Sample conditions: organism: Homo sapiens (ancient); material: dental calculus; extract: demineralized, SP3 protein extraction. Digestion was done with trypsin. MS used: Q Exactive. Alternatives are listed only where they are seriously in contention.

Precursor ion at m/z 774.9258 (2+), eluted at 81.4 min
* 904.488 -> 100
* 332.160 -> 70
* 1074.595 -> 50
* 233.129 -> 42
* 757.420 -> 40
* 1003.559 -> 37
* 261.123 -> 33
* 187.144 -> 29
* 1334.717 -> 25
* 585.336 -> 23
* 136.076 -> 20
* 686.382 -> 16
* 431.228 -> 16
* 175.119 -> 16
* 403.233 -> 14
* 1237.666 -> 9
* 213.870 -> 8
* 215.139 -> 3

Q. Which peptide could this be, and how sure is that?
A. TIPYAVFATPELAR, probability 0.99

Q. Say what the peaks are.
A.
m/z 175.119: y1 +R
m/z 585.336: y5
m/z 686.382: y6 +T
m/z 757.420: y7 +A
m/z 904.488: y8 +F
m/z 1003.559: y9 +V
m/z 1074.595: y10 +A
m/z 1237.666: y11 +Y
m/z 1334.717: y12 +P
m/z 215.139: b2 +TI
m/z 187.144: a2
m/z 233.129: internal PY-CO
m/z 261.123: internal PY
m/z 332.160: internal PYA
m/z 431.228: internal PYAV
m/z 136.076: imm(Y)

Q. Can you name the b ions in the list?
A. b2.

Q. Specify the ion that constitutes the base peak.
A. m/z 904.488 is assigned as y8, that is, the last 8 residues (FATPELAR), charge 1+.

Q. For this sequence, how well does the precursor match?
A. Theoretical m/z = 774.9247, thus error = +1.5 ppm.

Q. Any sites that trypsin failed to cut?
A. No site was missed.